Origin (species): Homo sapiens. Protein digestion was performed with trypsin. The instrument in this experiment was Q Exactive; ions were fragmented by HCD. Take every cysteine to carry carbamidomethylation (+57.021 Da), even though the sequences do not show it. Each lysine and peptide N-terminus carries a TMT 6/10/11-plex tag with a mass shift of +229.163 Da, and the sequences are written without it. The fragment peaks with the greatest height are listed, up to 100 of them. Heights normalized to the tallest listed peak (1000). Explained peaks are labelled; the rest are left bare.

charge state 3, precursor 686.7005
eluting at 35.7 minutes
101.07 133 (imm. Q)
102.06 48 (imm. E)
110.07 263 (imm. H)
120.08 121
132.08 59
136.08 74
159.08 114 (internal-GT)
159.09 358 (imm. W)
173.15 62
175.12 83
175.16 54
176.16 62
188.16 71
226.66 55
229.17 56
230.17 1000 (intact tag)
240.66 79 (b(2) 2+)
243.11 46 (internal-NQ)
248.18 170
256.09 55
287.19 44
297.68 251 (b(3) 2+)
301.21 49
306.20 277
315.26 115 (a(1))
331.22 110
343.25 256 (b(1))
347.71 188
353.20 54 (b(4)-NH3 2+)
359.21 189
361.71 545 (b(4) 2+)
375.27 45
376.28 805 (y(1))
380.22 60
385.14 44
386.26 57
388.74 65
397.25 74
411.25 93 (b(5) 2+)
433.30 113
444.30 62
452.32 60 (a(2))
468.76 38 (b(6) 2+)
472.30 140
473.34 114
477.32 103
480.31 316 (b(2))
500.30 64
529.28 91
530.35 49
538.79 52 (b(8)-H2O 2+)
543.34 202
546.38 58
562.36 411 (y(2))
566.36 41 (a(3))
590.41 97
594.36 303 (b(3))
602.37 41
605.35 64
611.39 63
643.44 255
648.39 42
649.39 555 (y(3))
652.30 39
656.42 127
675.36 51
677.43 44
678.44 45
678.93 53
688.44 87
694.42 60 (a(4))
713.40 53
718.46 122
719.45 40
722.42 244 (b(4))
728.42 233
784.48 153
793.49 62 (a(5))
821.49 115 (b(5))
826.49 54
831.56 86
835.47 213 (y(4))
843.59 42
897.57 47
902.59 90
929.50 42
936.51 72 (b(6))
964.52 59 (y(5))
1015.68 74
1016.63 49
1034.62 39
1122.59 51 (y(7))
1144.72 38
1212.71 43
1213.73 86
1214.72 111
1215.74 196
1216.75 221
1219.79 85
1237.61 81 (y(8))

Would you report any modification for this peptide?
Yes. Modification entry: deamidation on N6.

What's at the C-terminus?
It is lysine (K).

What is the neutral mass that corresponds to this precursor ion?
Applying (m/z − 1.00728) × 3 yields 2057.080 Da.

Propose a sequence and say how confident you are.
LHNQVN[+0.9840]GTEWSWK (prob. 99%)